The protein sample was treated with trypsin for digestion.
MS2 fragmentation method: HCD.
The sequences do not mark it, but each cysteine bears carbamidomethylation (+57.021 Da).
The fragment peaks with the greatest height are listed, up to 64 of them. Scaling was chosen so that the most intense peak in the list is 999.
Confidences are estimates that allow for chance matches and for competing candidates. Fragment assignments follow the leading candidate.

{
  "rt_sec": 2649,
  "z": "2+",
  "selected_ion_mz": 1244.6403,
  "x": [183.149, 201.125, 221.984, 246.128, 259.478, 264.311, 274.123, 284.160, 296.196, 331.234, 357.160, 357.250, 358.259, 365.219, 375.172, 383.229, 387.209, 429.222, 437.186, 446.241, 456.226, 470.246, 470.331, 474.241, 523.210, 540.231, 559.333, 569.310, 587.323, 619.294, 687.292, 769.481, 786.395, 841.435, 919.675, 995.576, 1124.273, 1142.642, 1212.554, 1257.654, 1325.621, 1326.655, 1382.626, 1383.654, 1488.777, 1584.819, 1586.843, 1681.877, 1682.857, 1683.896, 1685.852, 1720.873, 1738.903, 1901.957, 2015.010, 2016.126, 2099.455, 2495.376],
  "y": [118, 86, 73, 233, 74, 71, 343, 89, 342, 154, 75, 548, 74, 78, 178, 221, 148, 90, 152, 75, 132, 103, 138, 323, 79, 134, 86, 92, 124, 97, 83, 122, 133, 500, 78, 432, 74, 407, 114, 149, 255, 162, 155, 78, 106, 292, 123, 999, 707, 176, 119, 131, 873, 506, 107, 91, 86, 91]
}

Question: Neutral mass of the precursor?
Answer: A neutral mass of 2487.266 Da follows from (m/z − 1.00728) × 2.

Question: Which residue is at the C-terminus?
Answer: K = lysine.

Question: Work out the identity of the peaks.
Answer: y3 +PIK at 357.250, y4 +L at 470.331, y7 +GLE at 769.481, y9 +PE at 995.576, y10 +F at 1142.642, y11 +D at 1257.654, y14 +PTE at 1584.819, y15 +P at 1681.877, y15^2 at 841.435, y16 +G at 1738.903, y17 +Y at 1901.957, y18 +I at 2015.010, b2 +VT at 201.125, b4 +LC at 474.241, b5 +I at 587.323, y16-H2O at 1720.873, b3-H2O at 296.196, b4-H2O at 456.226, b5-H2O at 569.310, a4 at 446.241, internal LC-CO at 246.128, internal LC at 274.123, internal TLC-H2O at 357.160, internal TLC at 375.172, internal LCI at 387.209, internal CIY at 437.186, internal PPTED at 540.231

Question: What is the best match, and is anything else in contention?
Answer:
- VTLCIYGPPTEDFPEGLELPIK, probability 99%

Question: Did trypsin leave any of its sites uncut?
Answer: Zero.

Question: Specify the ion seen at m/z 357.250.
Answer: At m/z 357.250: y3, corresponding to the last 3 residues (PIK), charge 1+.

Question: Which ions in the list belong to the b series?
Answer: b2, b4 and b5.